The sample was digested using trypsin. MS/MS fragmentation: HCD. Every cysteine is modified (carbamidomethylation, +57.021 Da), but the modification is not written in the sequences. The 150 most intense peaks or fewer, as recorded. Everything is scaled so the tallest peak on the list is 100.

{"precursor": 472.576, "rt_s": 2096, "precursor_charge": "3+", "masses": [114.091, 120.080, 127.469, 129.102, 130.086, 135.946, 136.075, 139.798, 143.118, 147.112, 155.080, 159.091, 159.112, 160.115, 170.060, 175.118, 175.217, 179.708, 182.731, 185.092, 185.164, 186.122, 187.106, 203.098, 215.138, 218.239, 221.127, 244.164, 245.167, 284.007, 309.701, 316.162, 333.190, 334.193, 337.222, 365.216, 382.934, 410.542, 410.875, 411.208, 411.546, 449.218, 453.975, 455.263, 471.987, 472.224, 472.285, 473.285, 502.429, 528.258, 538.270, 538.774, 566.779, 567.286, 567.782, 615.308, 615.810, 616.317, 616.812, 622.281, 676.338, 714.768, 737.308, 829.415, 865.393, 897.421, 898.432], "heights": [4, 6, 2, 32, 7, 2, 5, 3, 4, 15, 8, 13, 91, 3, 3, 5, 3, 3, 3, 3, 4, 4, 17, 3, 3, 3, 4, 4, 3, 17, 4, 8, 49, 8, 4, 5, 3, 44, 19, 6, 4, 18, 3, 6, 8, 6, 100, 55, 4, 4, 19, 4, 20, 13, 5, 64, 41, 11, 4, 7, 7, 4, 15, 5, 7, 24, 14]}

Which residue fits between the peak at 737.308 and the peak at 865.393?
The gap amounts to 128.085; the matching residue is lysine (K) at residue mass 128.095.

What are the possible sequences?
{"SVPGPLKN[+0.9840]SSDWK": 0.99}

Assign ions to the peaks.
y(1)-H2O at 129.10; y(1)-NH3 at 130.09; y(1) at 147.11; internal-PG at 155.08; imm(W) at 159.09; a(2) at 159.11; a(2) M+1 at 160.12; b(2) at 187.11; y(2)-NH3 at 316.16; y(2) at 333.19; y(2) M+1 at 334.19; internal-PGPL at 365.22; y(11)^3 at 410.54; y(11)^3 M+1 at 410.88; y(11)^3 M+2 at 411.21; y(11)^3 M+3 at 411.55; y(9)^2 at 538.27; y(9)^2 M+1 at 538.77; y(10)^2 at 566.78; y(10)^2 M+1 at 567.29; y(11)^2 at 615.31; y(11)^2 M+1 at 615.81; y(11)^2 M+2 at 616.32; y(5) at 622.28; y(6) at 737.31; y(7) at 865.39